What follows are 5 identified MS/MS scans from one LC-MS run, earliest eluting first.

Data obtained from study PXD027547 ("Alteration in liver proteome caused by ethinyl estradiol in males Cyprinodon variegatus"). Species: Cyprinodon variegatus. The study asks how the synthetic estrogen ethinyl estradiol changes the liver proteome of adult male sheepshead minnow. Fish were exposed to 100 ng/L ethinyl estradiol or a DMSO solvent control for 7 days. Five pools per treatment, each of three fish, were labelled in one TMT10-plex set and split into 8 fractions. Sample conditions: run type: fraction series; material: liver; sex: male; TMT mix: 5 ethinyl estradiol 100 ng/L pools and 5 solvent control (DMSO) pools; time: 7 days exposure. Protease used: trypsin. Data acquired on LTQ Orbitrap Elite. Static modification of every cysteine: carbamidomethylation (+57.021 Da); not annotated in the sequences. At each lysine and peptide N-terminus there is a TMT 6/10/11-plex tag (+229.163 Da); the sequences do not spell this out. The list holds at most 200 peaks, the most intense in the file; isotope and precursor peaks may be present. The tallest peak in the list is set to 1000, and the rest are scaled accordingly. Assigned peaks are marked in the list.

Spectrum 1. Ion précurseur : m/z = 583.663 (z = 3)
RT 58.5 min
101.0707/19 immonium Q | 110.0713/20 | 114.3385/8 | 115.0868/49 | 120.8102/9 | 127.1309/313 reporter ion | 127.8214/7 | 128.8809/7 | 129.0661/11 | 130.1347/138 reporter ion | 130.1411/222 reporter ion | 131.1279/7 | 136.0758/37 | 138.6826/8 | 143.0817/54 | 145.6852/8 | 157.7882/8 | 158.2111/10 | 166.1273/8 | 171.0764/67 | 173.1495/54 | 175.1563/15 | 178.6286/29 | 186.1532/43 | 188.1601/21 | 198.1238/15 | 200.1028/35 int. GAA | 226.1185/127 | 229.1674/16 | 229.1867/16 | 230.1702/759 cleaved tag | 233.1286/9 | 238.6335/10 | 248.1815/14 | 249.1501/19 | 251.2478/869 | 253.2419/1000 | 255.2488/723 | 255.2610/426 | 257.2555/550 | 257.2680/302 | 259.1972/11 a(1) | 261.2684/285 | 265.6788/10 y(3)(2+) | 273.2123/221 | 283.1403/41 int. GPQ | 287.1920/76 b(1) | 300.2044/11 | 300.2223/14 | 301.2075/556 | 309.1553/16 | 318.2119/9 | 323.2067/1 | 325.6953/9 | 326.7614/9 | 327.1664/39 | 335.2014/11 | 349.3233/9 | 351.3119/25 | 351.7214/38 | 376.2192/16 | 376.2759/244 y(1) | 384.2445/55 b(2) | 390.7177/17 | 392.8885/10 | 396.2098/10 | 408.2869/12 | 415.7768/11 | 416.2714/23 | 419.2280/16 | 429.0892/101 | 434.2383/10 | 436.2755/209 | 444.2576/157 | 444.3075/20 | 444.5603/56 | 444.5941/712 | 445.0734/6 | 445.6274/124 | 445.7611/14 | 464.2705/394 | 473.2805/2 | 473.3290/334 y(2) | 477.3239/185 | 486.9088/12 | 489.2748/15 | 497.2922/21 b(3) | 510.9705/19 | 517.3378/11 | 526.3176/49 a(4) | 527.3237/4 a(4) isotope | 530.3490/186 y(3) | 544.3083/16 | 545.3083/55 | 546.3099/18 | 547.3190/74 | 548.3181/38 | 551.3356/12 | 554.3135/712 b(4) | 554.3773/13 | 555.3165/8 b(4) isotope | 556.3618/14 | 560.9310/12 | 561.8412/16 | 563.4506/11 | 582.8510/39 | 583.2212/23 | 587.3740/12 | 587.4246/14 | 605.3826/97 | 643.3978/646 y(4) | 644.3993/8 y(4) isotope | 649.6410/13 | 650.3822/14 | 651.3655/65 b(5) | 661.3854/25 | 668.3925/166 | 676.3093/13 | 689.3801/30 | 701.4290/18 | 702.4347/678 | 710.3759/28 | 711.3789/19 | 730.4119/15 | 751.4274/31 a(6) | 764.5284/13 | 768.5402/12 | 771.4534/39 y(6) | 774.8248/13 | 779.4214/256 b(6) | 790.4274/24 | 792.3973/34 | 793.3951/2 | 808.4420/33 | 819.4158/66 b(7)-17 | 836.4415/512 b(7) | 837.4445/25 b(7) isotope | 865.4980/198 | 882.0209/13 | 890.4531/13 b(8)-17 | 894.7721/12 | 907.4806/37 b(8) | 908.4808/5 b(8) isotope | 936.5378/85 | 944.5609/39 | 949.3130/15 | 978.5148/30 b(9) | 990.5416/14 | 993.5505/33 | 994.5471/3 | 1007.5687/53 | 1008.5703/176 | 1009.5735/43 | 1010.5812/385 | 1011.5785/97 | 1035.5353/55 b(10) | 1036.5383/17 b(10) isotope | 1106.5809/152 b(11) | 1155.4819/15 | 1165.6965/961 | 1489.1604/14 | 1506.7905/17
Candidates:
1. GPP(ox)GPQGAAGAP(ox)GPK	90%
Elemental formula: C71[13C]8H127N19[15N]2O23
Order taken from the database: none

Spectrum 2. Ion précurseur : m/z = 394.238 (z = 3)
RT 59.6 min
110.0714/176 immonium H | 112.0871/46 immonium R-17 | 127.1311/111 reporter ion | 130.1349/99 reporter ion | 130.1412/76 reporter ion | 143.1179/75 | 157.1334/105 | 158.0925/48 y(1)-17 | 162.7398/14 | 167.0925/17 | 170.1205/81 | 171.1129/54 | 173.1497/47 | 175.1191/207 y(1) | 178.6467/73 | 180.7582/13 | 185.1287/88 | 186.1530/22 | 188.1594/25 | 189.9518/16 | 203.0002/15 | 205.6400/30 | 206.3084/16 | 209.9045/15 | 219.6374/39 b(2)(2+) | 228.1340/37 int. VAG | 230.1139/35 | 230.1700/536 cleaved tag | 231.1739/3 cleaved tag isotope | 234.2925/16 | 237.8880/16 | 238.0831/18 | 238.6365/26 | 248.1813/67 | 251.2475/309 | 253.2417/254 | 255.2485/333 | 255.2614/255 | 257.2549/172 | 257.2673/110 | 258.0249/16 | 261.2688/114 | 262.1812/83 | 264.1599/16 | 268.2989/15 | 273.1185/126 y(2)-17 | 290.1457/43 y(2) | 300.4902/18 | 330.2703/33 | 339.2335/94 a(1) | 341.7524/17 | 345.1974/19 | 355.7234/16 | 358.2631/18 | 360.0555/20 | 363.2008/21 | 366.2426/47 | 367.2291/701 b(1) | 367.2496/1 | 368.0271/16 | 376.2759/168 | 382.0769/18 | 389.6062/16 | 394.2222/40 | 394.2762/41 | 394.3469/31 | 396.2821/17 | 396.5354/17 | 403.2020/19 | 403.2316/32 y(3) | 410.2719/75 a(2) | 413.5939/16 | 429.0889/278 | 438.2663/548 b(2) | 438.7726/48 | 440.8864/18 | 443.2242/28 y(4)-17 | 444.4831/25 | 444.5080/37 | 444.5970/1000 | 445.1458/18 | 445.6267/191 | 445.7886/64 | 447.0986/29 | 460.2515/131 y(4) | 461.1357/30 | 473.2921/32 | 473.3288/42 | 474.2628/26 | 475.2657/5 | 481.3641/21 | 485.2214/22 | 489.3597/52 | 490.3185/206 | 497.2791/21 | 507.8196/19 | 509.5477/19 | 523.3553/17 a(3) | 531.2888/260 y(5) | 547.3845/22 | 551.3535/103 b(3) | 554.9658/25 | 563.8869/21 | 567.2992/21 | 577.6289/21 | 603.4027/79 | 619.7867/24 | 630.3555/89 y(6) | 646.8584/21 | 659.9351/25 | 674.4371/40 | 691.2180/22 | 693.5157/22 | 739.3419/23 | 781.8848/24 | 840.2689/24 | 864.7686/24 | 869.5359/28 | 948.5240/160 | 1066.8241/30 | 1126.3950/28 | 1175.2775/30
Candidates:
1. HALVAGIDR	99%
Elemental formula: C49[13C]4H90N15[15N]O14
Taxon: Cyprinodon variegatus
Cleavage: one end was not made by the enzyme
Order taken from the database: none

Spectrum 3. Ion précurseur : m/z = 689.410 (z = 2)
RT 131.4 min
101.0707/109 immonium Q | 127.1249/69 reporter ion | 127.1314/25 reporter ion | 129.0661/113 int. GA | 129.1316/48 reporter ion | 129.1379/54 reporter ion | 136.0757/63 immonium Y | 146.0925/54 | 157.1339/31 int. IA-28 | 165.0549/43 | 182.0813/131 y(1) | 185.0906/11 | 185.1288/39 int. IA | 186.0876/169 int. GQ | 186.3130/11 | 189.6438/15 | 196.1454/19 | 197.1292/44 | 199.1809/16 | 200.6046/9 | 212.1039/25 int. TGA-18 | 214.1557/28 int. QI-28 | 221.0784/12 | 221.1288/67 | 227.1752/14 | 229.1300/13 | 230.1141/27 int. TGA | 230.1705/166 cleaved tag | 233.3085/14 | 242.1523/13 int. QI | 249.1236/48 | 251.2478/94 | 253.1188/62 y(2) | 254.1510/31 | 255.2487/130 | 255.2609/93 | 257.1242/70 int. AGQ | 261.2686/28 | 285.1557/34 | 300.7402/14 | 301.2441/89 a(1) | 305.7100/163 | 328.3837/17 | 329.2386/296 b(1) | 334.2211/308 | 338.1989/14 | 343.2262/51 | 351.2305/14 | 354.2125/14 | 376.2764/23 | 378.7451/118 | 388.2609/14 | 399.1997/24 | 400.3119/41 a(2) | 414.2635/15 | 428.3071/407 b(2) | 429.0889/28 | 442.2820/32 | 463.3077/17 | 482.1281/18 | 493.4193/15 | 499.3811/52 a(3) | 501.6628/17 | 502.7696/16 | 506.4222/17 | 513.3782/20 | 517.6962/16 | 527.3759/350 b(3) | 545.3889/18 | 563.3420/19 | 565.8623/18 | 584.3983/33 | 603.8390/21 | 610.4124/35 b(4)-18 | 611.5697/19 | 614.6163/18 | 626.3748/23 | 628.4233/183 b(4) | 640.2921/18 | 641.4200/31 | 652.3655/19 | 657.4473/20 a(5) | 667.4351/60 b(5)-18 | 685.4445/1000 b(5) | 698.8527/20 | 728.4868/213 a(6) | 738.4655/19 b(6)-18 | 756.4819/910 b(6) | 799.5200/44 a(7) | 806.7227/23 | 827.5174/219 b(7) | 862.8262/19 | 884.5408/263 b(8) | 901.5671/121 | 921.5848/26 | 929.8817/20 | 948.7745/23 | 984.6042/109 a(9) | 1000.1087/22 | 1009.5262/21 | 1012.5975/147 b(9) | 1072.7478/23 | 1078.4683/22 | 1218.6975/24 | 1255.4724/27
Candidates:
1. VVVTGAAGQIAY	90%
Elemental formula: C60[13C]4H105N14[15N]O18
Cleavage: one end was not made by the enzyme
Order taken from the database: none

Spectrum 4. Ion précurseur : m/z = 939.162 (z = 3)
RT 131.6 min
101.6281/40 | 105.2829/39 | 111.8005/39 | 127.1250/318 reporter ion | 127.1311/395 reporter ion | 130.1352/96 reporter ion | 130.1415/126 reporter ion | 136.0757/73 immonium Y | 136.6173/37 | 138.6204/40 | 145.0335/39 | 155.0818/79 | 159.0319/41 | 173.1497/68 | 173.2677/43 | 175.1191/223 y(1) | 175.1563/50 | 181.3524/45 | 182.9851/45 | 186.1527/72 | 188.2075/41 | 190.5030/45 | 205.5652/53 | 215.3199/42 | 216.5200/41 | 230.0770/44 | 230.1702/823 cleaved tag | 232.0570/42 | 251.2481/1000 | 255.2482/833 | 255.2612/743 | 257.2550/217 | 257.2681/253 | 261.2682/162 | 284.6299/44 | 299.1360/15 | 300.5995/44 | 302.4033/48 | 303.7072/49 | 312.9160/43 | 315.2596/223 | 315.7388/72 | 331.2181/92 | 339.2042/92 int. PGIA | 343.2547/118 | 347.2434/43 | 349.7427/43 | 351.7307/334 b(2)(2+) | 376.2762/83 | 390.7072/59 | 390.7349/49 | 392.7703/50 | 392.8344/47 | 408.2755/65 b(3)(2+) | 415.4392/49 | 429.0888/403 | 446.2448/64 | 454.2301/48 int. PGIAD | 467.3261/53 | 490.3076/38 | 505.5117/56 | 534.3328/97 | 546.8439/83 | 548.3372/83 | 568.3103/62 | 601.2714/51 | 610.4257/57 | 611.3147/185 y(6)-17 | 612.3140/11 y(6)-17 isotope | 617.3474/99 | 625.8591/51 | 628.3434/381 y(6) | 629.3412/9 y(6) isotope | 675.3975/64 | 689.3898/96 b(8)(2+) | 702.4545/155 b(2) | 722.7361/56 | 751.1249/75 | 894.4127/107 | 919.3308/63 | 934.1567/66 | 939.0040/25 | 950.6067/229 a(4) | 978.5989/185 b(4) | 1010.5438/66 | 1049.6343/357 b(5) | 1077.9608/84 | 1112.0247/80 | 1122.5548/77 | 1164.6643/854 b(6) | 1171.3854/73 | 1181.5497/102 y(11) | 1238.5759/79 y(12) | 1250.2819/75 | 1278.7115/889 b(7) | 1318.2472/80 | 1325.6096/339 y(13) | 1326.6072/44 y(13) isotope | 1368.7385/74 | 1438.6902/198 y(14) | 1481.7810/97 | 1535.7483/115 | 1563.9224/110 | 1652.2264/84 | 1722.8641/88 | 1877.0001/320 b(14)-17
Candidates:
1. KDLYAN(deam)NVLSGGTTMYPGIADR	95%
2. KDLYANN(deam)VLSGGTTMYPGIADR	5%
The fragments leave the site open.
Elemental formula: C118[13C]8H201N29[15N]2O39S
Order taken from the database: K1-D2, G12-Y16, P17-D21

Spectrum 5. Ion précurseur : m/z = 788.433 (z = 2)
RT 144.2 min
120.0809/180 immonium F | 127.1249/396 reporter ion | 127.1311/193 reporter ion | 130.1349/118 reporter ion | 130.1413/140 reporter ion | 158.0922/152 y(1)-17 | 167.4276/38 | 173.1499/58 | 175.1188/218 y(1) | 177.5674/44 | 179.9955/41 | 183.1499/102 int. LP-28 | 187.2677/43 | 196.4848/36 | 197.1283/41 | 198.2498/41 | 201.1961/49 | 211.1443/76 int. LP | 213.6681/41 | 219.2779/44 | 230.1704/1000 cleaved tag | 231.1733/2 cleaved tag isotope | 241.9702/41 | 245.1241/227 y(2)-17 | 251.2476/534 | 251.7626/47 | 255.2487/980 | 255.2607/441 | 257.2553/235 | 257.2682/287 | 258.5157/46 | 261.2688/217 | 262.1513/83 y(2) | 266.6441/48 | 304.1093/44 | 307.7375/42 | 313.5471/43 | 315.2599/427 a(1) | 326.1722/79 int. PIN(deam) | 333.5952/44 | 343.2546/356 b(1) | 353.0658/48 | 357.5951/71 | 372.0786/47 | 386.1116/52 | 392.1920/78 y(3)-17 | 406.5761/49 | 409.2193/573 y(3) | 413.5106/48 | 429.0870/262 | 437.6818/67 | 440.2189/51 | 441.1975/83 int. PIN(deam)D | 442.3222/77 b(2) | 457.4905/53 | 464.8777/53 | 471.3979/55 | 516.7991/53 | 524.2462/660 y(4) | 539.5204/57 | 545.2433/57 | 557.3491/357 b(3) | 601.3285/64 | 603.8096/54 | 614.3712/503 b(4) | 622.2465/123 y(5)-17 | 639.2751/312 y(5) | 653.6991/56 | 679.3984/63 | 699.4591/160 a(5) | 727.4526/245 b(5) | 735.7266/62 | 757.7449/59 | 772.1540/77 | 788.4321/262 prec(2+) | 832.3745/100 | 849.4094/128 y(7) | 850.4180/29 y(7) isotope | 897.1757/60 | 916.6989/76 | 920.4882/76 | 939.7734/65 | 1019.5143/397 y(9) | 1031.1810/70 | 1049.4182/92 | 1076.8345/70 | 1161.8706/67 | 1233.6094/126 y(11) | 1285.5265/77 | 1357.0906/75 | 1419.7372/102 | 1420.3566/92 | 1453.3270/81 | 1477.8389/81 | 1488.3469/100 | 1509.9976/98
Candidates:
1. IVDGLPIN(deam)DFSR	99%
Elemental formula: C68[13C]4H115N16[15N]O22
Order taken from the database: P6-I7